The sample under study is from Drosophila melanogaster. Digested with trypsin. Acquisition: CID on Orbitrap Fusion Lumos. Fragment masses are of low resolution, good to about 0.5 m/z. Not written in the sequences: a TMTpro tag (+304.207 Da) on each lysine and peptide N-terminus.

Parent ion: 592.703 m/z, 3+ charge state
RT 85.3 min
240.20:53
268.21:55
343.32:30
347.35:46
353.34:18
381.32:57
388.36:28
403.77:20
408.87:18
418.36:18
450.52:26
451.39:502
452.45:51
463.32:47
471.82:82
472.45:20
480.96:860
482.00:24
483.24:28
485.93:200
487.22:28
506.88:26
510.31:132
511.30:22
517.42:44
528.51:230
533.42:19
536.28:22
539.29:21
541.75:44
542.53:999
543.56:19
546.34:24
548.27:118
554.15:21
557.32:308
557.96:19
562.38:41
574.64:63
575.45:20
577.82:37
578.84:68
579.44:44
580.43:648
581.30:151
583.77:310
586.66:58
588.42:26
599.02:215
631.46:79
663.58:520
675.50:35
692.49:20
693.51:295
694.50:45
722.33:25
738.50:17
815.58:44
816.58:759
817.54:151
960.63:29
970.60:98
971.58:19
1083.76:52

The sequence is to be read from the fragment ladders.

The precursor at m/z 592.703, charge 3+, has a neutral mass of 1775.087 Da.

We read the y series from the C-terminus, starting from water plus a proton (19.018):
y1 451.39: +432.37 = K(+304.21)
y2 580.43: +129.04 = E
y3 693.51: +113.08 = L/I
y ion 960.63: +267.12 = unidentified residues
Final y -> MH+: 815.46 = unidentified residues

b ladder, starting at 1.007 for a proton, read from the N-terminus:
b1 418.36: +417.35 = L/I with the terminal +304.21
b2 517.42: +99.06 = V
b3 588.42: +71.00 = A
b5 816.58: +228.16 = a mass that would fit D + L/I, or E + V, or M + P, or N + N
b7 970.60: +154.02 = a mass that would fit G + P
b8 1083.76: +113.16 = L/I
Interval from the last b ion to the full peptide (MH+ less H2O): 674.32 = unidentified residues

These singly charged ions give only part of the sequence: LVA(228.16 Da)(154.02 Da)LLEK. Read L as L or I.

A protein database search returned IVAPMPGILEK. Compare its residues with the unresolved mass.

The gap of 228.16 is PM, calculated 228.093.
The gap of 154.02 is PG, calculated 154.074.
Whole peptide: calculated 1775.088 Da, measured 1775.087.

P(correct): 0.99
Annotated peaks: 347.35 y3++, 418.36 b1, 451.39 y1, 452.45 y1 isotope, 471.82 y6-H2O++, 480.96 y6++, 485.93 b7++, 517.42 b2, 542.53 b8++, 546.34 y7++, 562.38 y2-H2O, 580.43 y2, 581.30 y2 isotope, 588.42 b3, 599.02 b9++, 663.58 b10++, 675.50 y3-H2O, 693.51 y3, 694.50 y3 isotope, 816.58 b5, 817.54 b5 isotope, 960.63 y6, 970.60 b7, 971.58 b7 isotope, 1083.76 b8